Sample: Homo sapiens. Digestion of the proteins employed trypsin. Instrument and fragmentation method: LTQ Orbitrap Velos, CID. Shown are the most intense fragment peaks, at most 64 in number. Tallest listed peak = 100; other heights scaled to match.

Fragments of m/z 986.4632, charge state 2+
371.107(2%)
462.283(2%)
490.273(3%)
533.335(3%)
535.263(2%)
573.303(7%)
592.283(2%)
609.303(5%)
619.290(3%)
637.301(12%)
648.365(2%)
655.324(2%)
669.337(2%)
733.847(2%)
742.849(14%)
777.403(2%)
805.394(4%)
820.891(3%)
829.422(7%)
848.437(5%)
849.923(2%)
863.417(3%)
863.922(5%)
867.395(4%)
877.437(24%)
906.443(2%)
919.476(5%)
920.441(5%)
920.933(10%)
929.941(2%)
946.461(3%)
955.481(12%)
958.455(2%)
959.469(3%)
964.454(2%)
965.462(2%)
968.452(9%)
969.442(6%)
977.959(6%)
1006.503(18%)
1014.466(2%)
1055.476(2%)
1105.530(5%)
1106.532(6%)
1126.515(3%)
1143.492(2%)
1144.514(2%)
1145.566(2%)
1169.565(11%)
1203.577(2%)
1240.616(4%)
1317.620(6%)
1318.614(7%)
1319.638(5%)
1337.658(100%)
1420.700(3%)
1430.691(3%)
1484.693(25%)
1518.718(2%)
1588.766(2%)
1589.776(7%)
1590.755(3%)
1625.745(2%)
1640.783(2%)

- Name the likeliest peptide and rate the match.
  LRFPAEDEFPDLSAHNN, probability 99%

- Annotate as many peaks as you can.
  y6 = 655.324, y8 = 867.395, y9 = 1014.466, y10 = 1143.492, b7 = 829.422, b8 = 958.455, b9 = 1105.530, b11 = 1317.620, b12 = 1430.691, b14 = 1588.766, b15 2+ = 863.417, b16 2+ = 920.441, y6-H2O = 637.301, y16-H2O 2+ = 920.933, precursor-NH3 2+ = 977.959, b15 2+ isotope = 863.922, b9 isotope = 1106.532, b11 isotope = 1318.614

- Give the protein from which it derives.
  Creatine kinase B-type (CKB, P12277), residues 12 to 28.

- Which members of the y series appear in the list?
  y6, y8, y9 and y10.

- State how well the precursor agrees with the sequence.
  A theoretical m/z of 986.4634 puts the error at -0.2 ppm.

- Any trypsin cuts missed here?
  Missed cleavage count: 1; located after R2.